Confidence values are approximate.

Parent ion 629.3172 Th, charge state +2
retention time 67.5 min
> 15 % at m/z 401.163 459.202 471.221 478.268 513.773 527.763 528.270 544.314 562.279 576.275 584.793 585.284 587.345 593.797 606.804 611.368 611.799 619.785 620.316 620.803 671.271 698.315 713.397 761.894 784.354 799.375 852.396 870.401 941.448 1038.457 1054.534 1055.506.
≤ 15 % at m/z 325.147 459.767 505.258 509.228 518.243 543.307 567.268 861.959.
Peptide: [Acetyl]-MERPDKAALNA
Match confidence: high, 99%
Next best: none
Chemical formula: C52H88N16O18S; Calculated monoisotopic mass: 1256.6183 Da; Share of listed intensity explained: 53%; Bond coverage: 8 of 10; From protein: Vacuolar ATPase assembly integral membrane protein VMA21 (VMA21, Q3ZAQ7); Residues: 1-11; Residues the ladder does not order: M1-E2, P4-D5
Fragment annotation: b3 459.202; b8++ 471.221; y9++ 478.268; b9++ 527.763; b9++ isotope 528.270; b10-NH3++ 576.275; b10++ 584.793; y6 587.345; p-H2O++ 620.316; p-NH3++ 620.803; b5 671.271; b6 799.375; b7-H2O 852.396; b7 870.401; b8 941.448; b9 1054.534

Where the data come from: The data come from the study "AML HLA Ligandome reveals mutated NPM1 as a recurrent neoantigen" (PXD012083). Organism(s): Homo sapiens. Recorded for this sample: material: peripheral blood mononuclear cells; clinical group: acute myeloid leukemia; extract: HLA-bound peptides (immunoprecipitation). The experiment did not involve protease digestion of the sample. How were the ions fragmented? By CID.